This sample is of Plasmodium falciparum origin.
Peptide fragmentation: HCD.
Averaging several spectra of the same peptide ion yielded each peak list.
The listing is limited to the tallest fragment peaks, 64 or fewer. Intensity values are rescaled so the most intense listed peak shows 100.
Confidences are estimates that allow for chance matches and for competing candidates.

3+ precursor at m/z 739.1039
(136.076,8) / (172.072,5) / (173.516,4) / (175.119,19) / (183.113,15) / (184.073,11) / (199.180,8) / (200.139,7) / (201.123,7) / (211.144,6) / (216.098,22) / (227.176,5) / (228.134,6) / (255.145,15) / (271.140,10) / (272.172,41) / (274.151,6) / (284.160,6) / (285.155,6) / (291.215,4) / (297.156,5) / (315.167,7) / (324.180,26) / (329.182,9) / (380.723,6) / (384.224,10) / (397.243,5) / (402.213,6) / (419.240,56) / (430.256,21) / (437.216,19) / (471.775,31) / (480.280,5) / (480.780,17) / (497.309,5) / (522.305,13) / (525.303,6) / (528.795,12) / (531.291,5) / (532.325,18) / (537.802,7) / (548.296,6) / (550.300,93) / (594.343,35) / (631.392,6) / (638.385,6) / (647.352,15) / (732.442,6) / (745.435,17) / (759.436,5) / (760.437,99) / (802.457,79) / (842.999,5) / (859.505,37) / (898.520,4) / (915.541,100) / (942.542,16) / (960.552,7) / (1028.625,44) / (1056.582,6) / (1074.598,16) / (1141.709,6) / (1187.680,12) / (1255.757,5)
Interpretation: (itraq4)-EYLPIVTNLIIGNVLFPR (prob. 0.99)
Matched intensity: 81% | Order taken from the database: none
Fragment ions:
y8: 915.541
b5: 760.437
b3: 550.300
y7: 802.457
y3: 419.240
y9: 1028.625
y2: 272.172
b6: 859.505
internal-TN: 216.098
b2: 437.216
y1: 175.119
y4: 532.325
y6: 745.435
b7-H2O: 942.542
b8: 1074.598
internal-VT-H2O: 183.113
y2-NH3: 255.145
b4: 647.352
a3: 522.305
b9: 1187.680
internal-GNV: 271.140
internal-IGNV: 384.224
internal-TNL: 329.182
internal-LI-CO: 199.180
imm(Y): 136.076
internal-VTN: 315.167
internal-NL-CO: 200.139
internal-VT: 201.123
b7: 960.552
y3-NH3: 402.213
b1: 274.151
y5: 631.392
a5: 732.442
internal-LP: 211.144
internal-NL: 228.134
internal-PIVTNL: 638.385
internal-IGN: 285.155
internal-PIVTN: 525.303
y10: 1141.709
b8-H2O: 1056.582
internal-GN: 172.072
internal-VTN-H2O: 297.156
y11: 1255.757
internal-LI: 227.176
y8-NH3: 898.520